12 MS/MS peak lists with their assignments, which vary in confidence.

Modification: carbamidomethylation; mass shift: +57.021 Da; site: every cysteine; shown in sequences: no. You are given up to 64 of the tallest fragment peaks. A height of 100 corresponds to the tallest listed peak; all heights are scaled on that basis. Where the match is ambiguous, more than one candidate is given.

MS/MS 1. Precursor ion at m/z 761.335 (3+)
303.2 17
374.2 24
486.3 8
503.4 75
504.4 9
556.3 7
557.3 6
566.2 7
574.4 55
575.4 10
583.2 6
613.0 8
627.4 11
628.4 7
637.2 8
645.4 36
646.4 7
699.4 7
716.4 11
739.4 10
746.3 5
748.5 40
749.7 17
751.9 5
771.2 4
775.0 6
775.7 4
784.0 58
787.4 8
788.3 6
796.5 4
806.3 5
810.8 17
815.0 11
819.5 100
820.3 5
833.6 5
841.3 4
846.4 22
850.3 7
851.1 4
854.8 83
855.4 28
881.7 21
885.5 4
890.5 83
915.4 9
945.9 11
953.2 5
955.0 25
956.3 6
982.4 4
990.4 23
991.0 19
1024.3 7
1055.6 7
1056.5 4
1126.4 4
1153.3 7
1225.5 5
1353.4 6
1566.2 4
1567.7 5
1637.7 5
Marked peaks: [(303.2, "y2 +QR"), (374.2, "y3 +A"), (503.4, "y4 +E"), (574.4, "y5 +A"), (645.4, "y6 +A"), (716.4, "y7 +A"), (787.4, "y8 +A"), (815.0, "y17²⁺"), (850.3, "y18²⁺ +A"), (915.4, "y19²⁺ +E"), (583.2, "b5"), (1024.3, "b10"), (1153.3, "b11 +E"), (613.0, "b12²⁺ +A"), (1353.4, "b13 +E"), (748.5, "b15²⁺ +AA"), (784.0, "b16²⁺ +A"), (1637.7, "b17 +A"), (819.5, "b17²⁺"), (854.8, "b18²⁺ +A"), (890.5, "b19²⁺ +A"), (955.0, "b20²⁺ +E"), (990.4, "b21²⁺ +A"), (486.3, "y4-NH3"), (566.2, "b5-NH3"), (637.2, "b6-NH3"), (1055.6, "b11-H3PO4"), (1126.4, "b12-H3PO4"), (739.4, "b15-H2O²⁺"), (775.0, "b16-H2O²⁺"), (881.7, "b19-H2O²⁺"), (945.9, "b20-H2O²⁺"), (627.4, "b7-H3PO4 or y6-H2O"), (504.4, "y4 M+1"), (575.4, "y5 M+1"), (646.4, "y6 M+1"), (1056.5, "b11-H3PO4 M+1")]
Call: QSS(+79.97)AEAAEVAEAEAAAAAAEAQR 0.50; or QS(+79.97)SAEAAEVAEAEAAAAAAEAQR 0.45
The peaks do not settle the modification site.

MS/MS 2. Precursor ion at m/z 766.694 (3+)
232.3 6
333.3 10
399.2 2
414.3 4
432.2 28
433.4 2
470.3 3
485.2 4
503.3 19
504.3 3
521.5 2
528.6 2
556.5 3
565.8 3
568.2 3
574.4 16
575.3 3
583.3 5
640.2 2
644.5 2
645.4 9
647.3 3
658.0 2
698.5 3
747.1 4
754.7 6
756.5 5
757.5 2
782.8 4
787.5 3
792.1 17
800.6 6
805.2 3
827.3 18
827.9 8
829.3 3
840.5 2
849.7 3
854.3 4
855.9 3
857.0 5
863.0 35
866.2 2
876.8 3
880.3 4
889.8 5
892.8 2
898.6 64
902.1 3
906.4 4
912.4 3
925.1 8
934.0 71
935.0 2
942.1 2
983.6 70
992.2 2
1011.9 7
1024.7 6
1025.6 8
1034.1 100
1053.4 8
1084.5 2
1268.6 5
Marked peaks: [(232.3, "y2 +GR"), (333.3, "y3 +T"), (432.2, "y4 +V"), (503.3, "y5 +A"), (574.4, "y6 +A"), (645.4, "y7 +A"), (787.5, "y9 +AA"), (866.2, "y20²⁺"), (568.2, "b6"), (1268.6, "b14"), (756.5, "b17²⁺ +TAA"), (792.1, "b18²⁺ +A"), (827.3, "b19²⁺ +A"), (863.0, "b20²⁺ +A"), (898.6, "b21²⁺ +A"), (934.0, "b22²⁺ +A"), (983.6, "b23²⁺ +V"), (1034.1, "b24²⁺ +T"), (414.3, "y4-H2O"), (698.5, "y8-H2O"), (840.5, "y10-H2O"), (399.2, "b5-H3PO4"), (470.3, "b6-H3PO4"), (583.3, "b7-H3PO4"), (849.7, "b21-H3PO4²⁺"), (433.4, "y4 M+1"), (504.3, "y5 M+1"), (575.3, "y6 M+1")]
Call: S(+79.97)NSGAALGSDTGAVTAAAAAAAVTGR 0.30; or SNSGAALGS(+79.97)DTGAVTAAAAAAAVTGR 0.30; or SNSGAALGSDT(+79.97)GAVTAAAAAAAVTGR 0.15; or SNS(+79.97)GAALGSDTGAVTAAAAAAAVTGR 0.10
The peaks do not settle the modification site.

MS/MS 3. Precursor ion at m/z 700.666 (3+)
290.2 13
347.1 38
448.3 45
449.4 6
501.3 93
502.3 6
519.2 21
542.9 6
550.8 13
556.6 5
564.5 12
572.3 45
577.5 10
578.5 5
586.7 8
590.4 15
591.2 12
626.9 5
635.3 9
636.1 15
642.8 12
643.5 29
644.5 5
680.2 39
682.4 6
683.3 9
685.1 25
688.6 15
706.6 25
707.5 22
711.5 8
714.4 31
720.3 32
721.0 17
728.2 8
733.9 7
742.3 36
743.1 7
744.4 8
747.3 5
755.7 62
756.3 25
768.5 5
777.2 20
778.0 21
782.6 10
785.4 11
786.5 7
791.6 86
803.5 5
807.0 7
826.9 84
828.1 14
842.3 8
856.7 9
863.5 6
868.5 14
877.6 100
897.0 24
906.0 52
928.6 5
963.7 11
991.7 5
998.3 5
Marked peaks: [(290.2, "y2 +DR"), (347.1, "y3 +G"), (448.3, "y4 +T"), (519.2, "y5 +A"), (590.4, "y6 +A"), (803.5, "y9 +AAA"), (744.4, "b6"), (542.9, "b10²⁺"), (685.1, "b14²⁺"), (720.3, "b15²⁺ +A"), (755.7, "b16²⁺ +A"), (791.6, "b17²⁺ +A"), (826.9, "b18²⁺ +A"), (877.6, "b19²⁺ +T"), (906.0, "b20²⁺ +G"), (963.7, "b21²⁺ +D"), (785.4, "y9-H2O"), (636.1, "b14-H3PO4²⁺"), (711.5, "b15-H2O²⁺"), (742.3, "b17-H3PO4²⁺"), (778.0, "b18-H3PO4²⁺"), (868.5, "b19-H2O²⁺"), (897.0, "b20-H2O²⁺"), (449.4, "y4 M+1")]
Call: S(+79.97)RSFADVVAAAAAAAAAATGDR 0.55; or SRS(+79.97)FADVVAAAAAAAAAATGDR 0.45
The peaks do not settle the modification site.

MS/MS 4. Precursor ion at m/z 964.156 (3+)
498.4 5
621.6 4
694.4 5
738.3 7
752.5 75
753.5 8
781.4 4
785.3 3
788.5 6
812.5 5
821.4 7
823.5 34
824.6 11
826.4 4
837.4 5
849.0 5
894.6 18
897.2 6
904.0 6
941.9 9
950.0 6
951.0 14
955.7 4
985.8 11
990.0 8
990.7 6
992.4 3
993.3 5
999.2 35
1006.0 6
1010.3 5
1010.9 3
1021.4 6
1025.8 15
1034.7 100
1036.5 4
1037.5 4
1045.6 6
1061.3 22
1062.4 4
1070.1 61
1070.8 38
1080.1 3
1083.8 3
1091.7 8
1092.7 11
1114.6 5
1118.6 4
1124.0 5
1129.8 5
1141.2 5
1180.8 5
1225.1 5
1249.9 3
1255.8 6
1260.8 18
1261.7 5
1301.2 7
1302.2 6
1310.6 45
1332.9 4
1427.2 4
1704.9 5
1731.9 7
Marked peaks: [(752.5, "y8"), (823.5, "y9 +A"), (894.6, "y10 +A"), (1036.5, "y12 +AA"), (1249.9, "y15 +AAA"), (1010.3, "b9"), (999.2, "b21²⁺"), (1034.7, "b22²⁺ +A"), (1070.1, "b23²⁺ +A"), (1118.6, "b24²⁺ +P"), (1225.1, "b27²⁺ +AAA"), (1260.8, "b28²⁺ +A"), (1310.6, "b29²⁺ +V"), (992.4, "b9-H2O"), (993.3, "b9-NH3"), (950.0, "b21-H3PO4²⁺"), (985.8, "b22-H3PO4²⁺"), (1025.8, "b22-H2O²⁺"), (1021.4, "b23-H3PO4²⁺"), (1061.3, "b23-H2O²⁺"), (753.5, "y8 M+1"), (824.6, "y9 M+1"), (1037.5, "y12 M+1")]
Call: NST(+79.97)PSRDTAPAAPVPVAAAAAAAPAAAAVPR 0.50; or NS(+79.97)TPSRDTAPAAPVPVAAAAAAAPAAAAVPR 0.25; or NSTPS(+79.97)RDTAPAAPVPVAAAAAAAPAAAAVPR 0.10
The peaks do not settle the modification site.

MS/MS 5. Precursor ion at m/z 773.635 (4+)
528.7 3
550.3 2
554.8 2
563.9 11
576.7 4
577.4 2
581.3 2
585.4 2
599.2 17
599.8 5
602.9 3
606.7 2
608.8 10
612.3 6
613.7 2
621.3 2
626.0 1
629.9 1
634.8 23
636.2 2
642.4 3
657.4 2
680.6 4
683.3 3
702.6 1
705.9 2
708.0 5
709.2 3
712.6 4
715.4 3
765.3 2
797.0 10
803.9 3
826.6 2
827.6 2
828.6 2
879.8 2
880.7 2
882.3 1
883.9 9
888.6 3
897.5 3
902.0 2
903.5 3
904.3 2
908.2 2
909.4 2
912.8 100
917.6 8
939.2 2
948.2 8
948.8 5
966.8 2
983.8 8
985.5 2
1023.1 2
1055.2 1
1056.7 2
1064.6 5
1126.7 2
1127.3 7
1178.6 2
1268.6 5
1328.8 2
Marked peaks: [(612.3, "y6"), (1064.6, "y11"), (912.8, "y19²⁺"), (608.8, "y19³⁺"), (948.2, "y20²⁺ +A"), (983.8, "y21²⁺ +A"), (642.4, "b7"), (563.9, "b13²⁺"), (599.2, "b14²⁺ +A"), (1268.6, "b15 +A"), (797.0, "b18²⁺ +PAR"), (657.4, "b8-H3PO4"), (634.8, "b15²⁺ or b16-H3PO4²⁺")]
Call: AGS(+79.97)ATSSLDGGAAAAPARPSGPPPQVGAPLGTPK 0.35; or AGSATS(+79.97)SLDGGAAAAPARPSGPPPQVGAPLGTPK 0.25; or AGSATSS(+79.97)LDGGAAAAPARPSGPPPQVGAPLGTPK 0.20; or AGSAT(+79.97)SSLDGGAAAAPARPSGPPPQVGAPLGTPK 0.20
The peaks do not settle the modification site.

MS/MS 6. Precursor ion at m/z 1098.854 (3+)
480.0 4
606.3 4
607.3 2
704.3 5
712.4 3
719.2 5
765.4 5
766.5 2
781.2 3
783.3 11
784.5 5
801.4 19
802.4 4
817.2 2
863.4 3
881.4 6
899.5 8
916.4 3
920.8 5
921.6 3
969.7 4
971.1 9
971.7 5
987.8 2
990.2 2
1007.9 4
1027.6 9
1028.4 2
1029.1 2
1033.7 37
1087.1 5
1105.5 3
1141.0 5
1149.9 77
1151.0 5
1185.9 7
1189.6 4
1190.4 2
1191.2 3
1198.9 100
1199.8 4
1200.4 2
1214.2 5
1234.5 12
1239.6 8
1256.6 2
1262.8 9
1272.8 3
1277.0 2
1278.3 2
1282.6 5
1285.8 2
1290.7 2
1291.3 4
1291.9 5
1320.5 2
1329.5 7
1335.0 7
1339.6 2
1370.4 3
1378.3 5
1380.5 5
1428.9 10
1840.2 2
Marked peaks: [(704.3, "y6"), (916.4, "y8 +VL"), (969.7, "y21²⁺"), (1198.9, "y25²⁺"), (1234.5, "y26²⁺ +A"), (1262.8, "y27²⁺ +G"), (1291.3, "y28²⁺ +G"), (1378.3, "y30²⁺ +SS"), (1428.9, "y31²⁺ +T"), (1256.6, "b13"), (1033.7, "b23²⁺"), (1239.6, "b28²⁺"), (606.3, "y6-H3PO4"), (1272.8, "y14-H3PO4"), (783.3, "y17-H2O²⁺"), (971.1, "y22-H3PO4²⁺"), (1285.8, "y29-H3PO4²⁺"), (801.4, "b10-H3PO4"), (881.4, "b10-H2O"), (1339.6, "b14-H2O"), (1105.5, "b26-H3PO4²⁺"), (1149.9, "y24²⁺ or y25-H3PO4²⁺"), (607.3, "y6-H3PO4 M+1"), (802.4, "b10-H3PO4 M+1")]
Call: TGS(+79.97)ITSSGGAPLFTPADAAAAAAAVAAVLGS(+79.97)PAHR 0.65; or T(+79.97)GSITSSGGAPLFTPADAAAAAAAVAAVLGS(+79.97)PAHR 0.20; or TGSIT(+79.97)SSGGAPLFTPADAAAAAAAVAAVLGS(+79.97)PAHR 0.10
The peaks do not settle the modification site.

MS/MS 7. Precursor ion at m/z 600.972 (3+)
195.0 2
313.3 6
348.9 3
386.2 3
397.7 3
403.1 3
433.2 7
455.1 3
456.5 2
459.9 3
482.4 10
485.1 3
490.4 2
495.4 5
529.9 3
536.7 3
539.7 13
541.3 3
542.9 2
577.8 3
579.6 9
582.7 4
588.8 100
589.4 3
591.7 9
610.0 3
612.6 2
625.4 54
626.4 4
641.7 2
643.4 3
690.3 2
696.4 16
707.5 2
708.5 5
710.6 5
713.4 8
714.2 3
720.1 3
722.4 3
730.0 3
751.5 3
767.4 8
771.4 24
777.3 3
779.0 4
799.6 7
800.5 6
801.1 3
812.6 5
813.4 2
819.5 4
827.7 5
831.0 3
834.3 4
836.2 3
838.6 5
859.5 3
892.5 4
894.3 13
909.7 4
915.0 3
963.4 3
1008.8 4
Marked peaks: [(386.2, "y4"), (625.4, "y7 +PAA"), (767.4, "y9 +AA"), (838.6, "y10 +A"), (909.7, "y11 +A"), (963.4, "b9"), (482.4, "b9²⁺"), (433.2, "b9-H3PO4²⁺"), (539.7, "b12-H3PO4²⁺"), (779.0, "b18-H3PO4²⁺"), (588.8, "b12²⁺ or b13-H3PO4²⁺"), (696.4, "y8 or b6"), (626.4, "y7 M+1")]
Call: GRTT(+79.97)AEPVAAAAPAAAPAK 0.45; or GRT(+79.97)TAEPVAAAAPAAAPAK 0.40
The peaks do not settle the modification site.

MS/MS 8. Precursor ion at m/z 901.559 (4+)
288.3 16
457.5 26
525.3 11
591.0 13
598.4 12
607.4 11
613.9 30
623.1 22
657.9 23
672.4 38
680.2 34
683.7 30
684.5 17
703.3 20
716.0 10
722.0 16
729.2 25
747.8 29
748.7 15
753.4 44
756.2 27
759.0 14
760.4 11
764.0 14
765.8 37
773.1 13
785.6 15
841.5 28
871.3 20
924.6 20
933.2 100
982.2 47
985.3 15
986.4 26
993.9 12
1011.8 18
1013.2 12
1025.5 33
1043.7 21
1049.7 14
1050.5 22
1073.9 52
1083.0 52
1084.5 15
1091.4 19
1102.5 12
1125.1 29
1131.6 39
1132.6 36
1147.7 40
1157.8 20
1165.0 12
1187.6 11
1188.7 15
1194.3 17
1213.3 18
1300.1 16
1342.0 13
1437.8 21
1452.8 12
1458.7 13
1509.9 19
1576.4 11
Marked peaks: [(785.6, "y8"), (760.4, "y14²⁺"), (933.2, "y17²⁺ +DDD"), (1073.9, "y19²⁺ +S(+79.97)D"), (1131.6, "y20²⁺ +D"), (607.4, "b11²⁺"), (729.2, "b13²⁺ +ED"), (985.3, "b17²⁺"), (1157.8, "b20²⁺ +DDD"), (1509.9, "b26²⁺"), (756.2, "b8-H3PO4"), (871.3, "b9-H3PO4"), (986.4, "b10-H3PO4"), (623.1, "b12-H3PO4²⁺"), (680.2, "b13-H3PO4²⁺"), (764.0, "b14-H3PO4²⁺"), (993.9, "b18-H3PO4²⁺"), (1091.4, "b19-H2O²⁺"), (457.5, "y5 or b5"), (1213.3, "b11 or b21-H2O²⁺")]
Call: AAAKDDS(+79.97)DDDEEDS(+79.97)DDDDDDEDMEEAKPAAAK 0.90
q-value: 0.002 | Order not shown by the fragments: A1-E11, S14-D15, E21-E24, E25-A26, K27-K32

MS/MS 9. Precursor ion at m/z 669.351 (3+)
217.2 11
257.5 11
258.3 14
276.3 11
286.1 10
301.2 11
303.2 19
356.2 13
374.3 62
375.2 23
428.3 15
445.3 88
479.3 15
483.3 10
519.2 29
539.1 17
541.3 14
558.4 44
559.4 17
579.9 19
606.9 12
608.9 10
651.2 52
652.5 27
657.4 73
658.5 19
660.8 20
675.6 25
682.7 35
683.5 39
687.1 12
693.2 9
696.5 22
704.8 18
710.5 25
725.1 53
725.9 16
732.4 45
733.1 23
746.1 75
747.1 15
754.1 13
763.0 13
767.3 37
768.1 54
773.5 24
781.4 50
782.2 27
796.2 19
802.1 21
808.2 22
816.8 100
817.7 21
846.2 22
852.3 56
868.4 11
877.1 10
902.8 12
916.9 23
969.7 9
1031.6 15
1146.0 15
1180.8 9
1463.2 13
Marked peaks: [(303.2, "y2 +QR"), (374.3, "y3 +A"), (445.3, "y4 +A"), (558.4, "y5 +L"), (657.4, "y6 +V"), (781.4, "b7"), (675.6, "b15²⁺"), (725.1, "b16²⁺ +V"), (816.8, "b18²⁺ +LA"), (916.9, "b20²⁺ +AQ"), (428.3, "y4-NH3"), (710.5, "y7-H2O"), (683.5, "b7-H3PO4"), (732.4, "b17-H3PO4²⁺"), (768.1, "b18-H3PO4²⁺"), (808.2, "b18-H2O²⁺"), (852.3, "b19²⁺ or b8"), (559.4, "y5 M+1"), (658.5, "y6 M+1"), (782.2, "b7 M+1")]
Call: TKS(+79.97)DAVVAAAAAAAAVLAAQR 0.75; or T(+79.97)KSDAVVAAAAAAAAVLAAQR 0.25
The peaks do not settle the modification site.

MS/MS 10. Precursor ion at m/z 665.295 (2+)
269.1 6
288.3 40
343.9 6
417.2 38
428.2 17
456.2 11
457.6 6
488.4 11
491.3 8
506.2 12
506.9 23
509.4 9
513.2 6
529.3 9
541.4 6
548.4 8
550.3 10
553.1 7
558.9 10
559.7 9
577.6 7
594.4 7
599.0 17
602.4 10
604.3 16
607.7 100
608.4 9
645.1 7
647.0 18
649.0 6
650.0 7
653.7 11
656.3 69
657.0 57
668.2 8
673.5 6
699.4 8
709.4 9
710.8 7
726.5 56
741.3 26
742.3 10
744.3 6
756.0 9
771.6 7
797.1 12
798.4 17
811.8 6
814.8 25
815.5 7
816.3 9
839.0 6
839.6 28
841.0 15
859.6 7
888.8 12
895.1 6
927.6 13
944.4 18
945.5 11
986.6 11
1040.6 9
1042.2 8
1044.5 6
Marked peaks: [(288.3, "y2 +LR"), (417.2, "y3 +E"), (488.4, "y4 +A"), (726.5, "y6 +S(+79.97)A"), (839.6, "y7 +I"), (986.6, "y8 +F"), (607.7, "y11²⁺ +GNG"), (491.3, "b5"), (604.3, "b6 +I"), (771.6, "b7 +S(+79.97)"), (541.4, "y5-H2O"), (709.4, "y6-NH3"), (269.1, "b3-H2O"), (673.5, "b7-H3PO4"), (744.3, "b8-H3PO4"), (815.5, "b9-H3PO4"), (944.4, "b10-H3PO4"), (656.3, "parent-H2O²⁺")]
Call: DGNGFIS(+79.97)AAELR 0.99
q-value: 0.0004 | Order not shown by the fragments: G2-G4, L11-R12

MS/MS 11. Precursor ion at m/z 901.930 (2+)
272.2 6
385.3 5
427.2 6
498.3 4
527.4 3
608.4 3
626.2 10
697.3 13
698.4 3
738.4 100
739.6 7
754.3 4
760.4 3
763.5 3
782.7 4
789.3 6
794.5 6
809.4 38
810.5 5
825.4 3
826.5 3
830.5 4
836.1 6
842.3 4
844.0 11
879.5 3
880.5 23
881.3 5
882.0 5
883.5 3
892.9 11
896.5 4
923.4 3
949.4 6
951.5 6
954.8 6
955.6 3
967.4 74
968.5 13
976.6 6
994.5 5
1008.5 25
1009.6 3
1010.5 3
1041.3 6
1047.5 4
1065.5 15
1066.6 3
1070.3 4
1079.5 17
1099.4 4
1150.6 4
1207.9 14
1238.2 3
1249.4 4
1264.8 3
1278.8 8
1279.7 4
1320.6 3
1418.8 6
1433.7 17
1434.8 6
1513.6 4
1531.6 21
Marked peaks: [(272.2, "y2 +PR"), (385.3, "y3 +L"), (527.4, "y5 +AA"), (738.4, "y8 +PGG"), (809.4, "y9 +A"), (880.5, "y10 +A"), (951.5, "y11 +A"), (1008.5, "y12 +G"), (1079.5, "y13 +A"), (1150.6, "y14 +A"), (1207.9, "y15 +G"), (1278.8, "y16 +A"), (923.4, "b12"), (994.5, "b13 +A"), (1065.5, "b14 +A"), (1418.8, "b19"), (1531.6, "b20 +L"), (427.2, "b6-H3PO4"), (498.3, "b7-H3PO4"), (626.2, "b9-H3PO4"), (697.3, "b10-H3PO4"), (754.3, "b11-H3PO4"), (825.4, "b12-H3PO4"), (896.5, "b13-H3PO4"), (967.4, "b14-H3PO4"), (1047.5, "b14-H2O"), (1320.6, "b19-H3PO4"), (1433.7, "b20-H3PO4"), (1513.6, "b20-H2O"), (892.9, "parent-H2O²⁺"), (698.4, "b10-H3PO4 M+1"), (739.6, "y8 M+1"), (810.5, "y9 M+1"), (881.3, "y10 M+1"), (968.5, "b14-H3PO4 M+1"), (1009.6, "y12 M+1"), (1066.6, "b14 M+1"), (1279.7, "y16 M+1"), (1434.8, "b20-H3PO4 M+1")]
Call: AS(+79.97)ASGAAGAAGAAAPGGAALPR 0.65; or ASAS(+79.97)GAAGAAGAAAPGGAALPR 0.30
The peaks do not settle the modification site.

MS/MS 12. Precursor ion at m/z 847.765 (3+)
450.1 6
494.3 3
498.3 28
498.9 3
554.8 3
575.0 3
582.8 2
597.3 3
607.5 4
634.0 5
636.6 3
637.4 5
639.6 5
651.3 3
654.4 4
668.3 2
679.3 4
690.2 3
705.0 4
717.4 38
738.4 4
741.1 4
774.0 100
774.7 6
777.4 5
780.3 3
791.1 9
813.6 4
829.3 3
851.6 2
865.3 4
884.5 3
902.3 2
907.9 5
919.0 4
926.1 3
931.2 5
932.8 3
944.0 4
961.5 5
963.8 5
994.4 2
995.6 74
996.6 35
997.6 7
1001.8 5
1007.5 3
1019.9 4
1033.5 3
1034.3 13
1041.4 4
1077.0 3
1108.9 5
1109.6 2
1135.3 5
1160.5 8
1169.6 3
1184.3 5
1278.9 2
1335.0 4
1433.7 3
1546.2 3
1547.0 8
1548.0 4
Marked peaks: [(995.6, "y11"), (851.6, "b9"), (1433.7, "b17"), (717.4, "b17²⁺"), (1547.0, "b18 +L"), (774.0, "b18²⁺"), (1184.3, "b28²⁺"), (498.3, "b6-H3PO4"), (1034.3, "b25-H3PO4²⁺"), (996.6, "y11 M+1"), (1548.0, "b18 M+1")]
Call: T(+79.97)NSAAAALAAAAAAAGVLPPPLGASGGSR 0.75; or TNS(+79.97)AAAALAAAAAAAGVLPPPLGASGGSR 0.15
The peaks do not settle the modification site.

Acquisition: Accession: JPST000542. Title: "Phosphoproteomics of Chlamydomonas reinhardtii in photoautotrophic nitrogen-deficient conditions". The digestion used trypsin. The mass spectrometer was LTQ Orbitrap. MS2 resolution: low (0.5 m/z tolerance).